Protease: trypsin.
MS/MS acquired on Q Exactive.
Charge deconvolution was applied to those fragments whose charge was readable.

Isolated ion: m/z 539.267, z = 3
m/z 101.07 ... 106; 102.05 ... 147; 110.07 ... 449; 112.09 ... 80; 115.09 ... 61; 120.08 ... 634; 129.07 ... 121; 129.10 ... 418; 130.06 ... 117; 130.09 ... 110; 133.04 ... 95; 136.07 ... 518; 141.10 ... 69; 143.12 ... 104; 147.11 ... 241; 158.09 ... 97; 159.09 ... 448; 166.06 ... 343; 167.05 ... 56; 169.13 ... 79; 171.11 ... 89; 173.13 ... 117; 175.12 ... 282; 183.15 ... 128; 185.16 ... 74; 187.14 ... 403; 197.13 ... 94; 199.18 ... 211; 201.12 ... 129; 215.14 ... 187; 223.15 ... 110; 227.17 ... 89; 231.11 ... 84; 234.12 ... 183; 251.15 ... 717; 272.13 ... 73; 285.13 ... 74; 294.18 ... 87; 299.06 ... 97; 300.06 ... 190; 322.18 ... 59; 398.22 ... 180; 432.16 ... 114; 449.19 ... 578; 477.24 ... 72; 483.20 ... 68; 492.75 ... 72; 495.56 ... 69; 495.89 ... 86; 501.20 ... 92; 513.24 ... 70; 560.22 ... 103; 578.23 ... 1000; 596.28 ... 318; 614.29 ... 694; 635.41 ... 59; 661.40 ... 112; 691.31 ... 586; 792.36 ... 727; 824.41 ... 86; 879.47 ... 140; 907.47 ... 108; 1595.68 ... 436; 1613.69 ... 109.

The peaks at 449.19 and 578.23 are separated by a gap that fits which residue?
Subtraction gives 129.04, which matches the residue mass of glutamate (E) (129.04).

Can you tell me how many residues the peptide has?
Residues: 13.

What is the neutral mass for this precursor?
M = (m/z − 1.00728) × 3 = 1614.779 Da.

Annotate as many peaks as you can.
| m/z | ion |
|---|---|
| 175.12 | y1 +R |
| 449.19 | y3 +C[Carbamidomethyl]N |
| 578.23 | y4 +E |
| 691.31 | y5 +L |
| 792.36 | y6 +T |
| 251.15 | b2 +IH |
| 398.22 | b3 +F |
| 513.24 | b4 +D |
| 614.29 | b5 +T |
| 824.41 | b7 +PL |
| 158.09 | y1-NH3 |
| 272.13 | y2-NH3 |
| 432.16 | y3-NH3 |
| 560.22 | y4-H2O |
| 492.75 | y8-H2O++ |
| 596.28 | b5-H2O |
| 907.47 | b8-H2O |
| 223.15 | a2 |
| 187.14 | int(LT-CO) |
| 197.13 | int(LT-H2O) |
| 215.14 | int(LT) |
| 285.13 | int(HF) |
| 501.20 | int(HFDT) |
| 102.05 | immonium E |
| 110.07 | immonium H |
| 112.09 | immonium R-NH3 |
| 120.08 | immonium F |
| 133.04 | immonium C(cam) |

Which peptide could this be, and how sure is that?
  IHFDTPLTLEC[Carbamidomethyl]NR | secure, 99%

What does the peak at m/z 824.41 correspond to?
At m/z 824.41: b7, corresponding to the first 7 residues (IHFDTPL), charge 1+.

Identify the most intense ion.
That's y4 at m/z 578.23, in other words the last 4 residues (ECNR), charge 1+.